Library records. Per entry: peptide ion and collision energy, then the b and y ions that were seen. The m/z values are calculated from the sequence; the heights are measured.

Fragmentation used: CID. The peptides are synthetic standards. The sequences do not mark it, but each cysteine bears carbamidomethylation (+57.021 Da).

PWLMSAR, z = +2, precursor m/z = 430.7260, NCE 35
763.3920	160 y(6)
577.3126	999 y(5)
528.2639	20 b(4)
464.2286	300 y(4)
397.2234	160 b(3)
382.1996	20 y(6)(2+)
333.1881	80 y(3)
284.1393	529 b(2)
246.1561	10 y(2)

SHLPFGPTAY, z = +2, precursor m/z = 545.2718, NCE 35
908.4625	474 b(9)
865.4454	26 y(8)
837.4254	179 b(8)
752.3614	128 y(7)
736.3777	13 b(7)
655.3086	26 y(6)
639.3250	128 b(6)
582.3035	282 b(5)
508.2402	282 y(5)
454.7349	999 b(9)(2+)
451.2187	115 y(4)
419.2163	38 b(8)(2+)
338.1823	141 b(3)
253.1183	90 y(2)
225.0982	38 b(2)
182.0812	154 y(1)

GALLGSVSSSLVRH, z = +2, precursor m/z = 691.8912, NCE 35
1227.7056	430 b(13)
1141.6324	110 y(11)
1071.6045	40 b(12)
1028.5483	939 y(10)
972.5360	140 b(11)
971.5269	290 y(9)
884.4948	330 y(8)
785.4265	999 y(7)
772.4199	10 b(9)
698.3944	180 y(6)
663.3804	50 y(13)(2+)
627.8619	280 y(12)(2+)
614.3564	30 b(13)(2+)
611.3624	200 y(5)
598.3559	60 b(7)
571.3198	470 y(11)(2+)
524.3303	110 y(4)
514.7778	190 y(10)(2+)
499.2875	50 b(6)
412.2554	60 b(5)
411.2463	140 y(3)
393.2169	60 y(7)(2+)
355.2340	50 b(4)
312.1779	190 y(2)
242.1499	130 b(3)

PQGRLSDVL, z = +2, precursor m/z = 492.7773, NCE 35
887.4945	70 y(8)
853.4526	130 b(8)
759.4359	220 y(7)
754.3842	150 b(7)
639.3573	20 b(6)
552.3253	30 b(5)
444.2509	10 y(8)(2+)
439.2412	30 b(4)
427.2299	659 b(8)(2+)
377.6957	999 b(7)(2+)
346.1973	30 y(3)
320.1823	30 b(6)(2+)
231.1703	40 y(2)
226.1186	80 b(2)

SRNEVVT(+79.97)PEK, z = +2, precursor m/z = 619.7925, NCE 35
1092.4722	500 b(9)
995.4445	220 y(8)
963.4296	10 b(8)
881.4016	30 y(7)
866.3768	100 b(7)
752.3590	160 y(6)
685.3628	839 b(6)
653.2906	110 y(5)
586.2944	470 b(5)
576.2764	120 y(9)(2+)
554.2222	310 y(4)
546.7397	90 b(9)(2+)
498.2259	230 y(8)(2+)
487.2259	360 b(4)
441.2044	60 y(7)(2+)
433.6920	110 b(7)(2+)
376.6831	170 y(6)(2+)
373.2082	999 y(3)
358.1833	110 b(3)
343.1850	10 b(6)(2+)
327.1489	20 y(5)(2+)
293.6508	10 b(5)(2+)
276.1554	60 y(2)
244.1404	160 b(2)